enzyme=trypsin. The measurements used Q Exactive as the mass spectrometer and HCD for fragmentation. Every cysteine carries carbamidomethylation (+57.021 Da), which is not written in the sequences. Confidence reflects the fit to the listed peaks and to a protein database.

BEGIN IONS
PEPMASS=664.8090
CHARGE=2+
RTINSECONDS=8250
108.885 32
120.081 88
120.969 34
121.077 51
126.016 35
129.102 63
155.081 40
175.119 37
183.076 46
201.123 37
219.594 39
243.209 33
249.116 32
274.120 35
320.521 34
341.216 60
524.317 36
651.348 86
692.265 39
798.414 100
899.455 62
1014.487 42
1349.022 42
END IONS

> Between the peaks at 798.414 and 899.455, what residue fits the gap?
A residue mass of 101.048, that of threonine (T), matches the observed gap of 101.041.

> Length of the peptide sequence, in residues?
The peptide has 11 residues.

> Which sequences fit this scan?
EANDTFSEFIR, near certain

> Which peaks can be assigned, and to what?
m/z 120.081: imm(F)
m/z 175.119: y1
m/z 183.076: b2-H2O
m/z 651.348: y5
m/z 798.414: y6
m/z 899.455: y7
m/z 1014.487: y8

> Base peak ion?
The ion y6 accounts for m/z 798.414: the last 6 residues (FSEFIR), charge 1+.

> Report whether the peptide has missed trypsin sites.
None.

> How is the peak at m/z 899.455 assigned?
That's y7 at m/z 899.455, in other words the last 7 residues (TFSEFIR), charge 1+.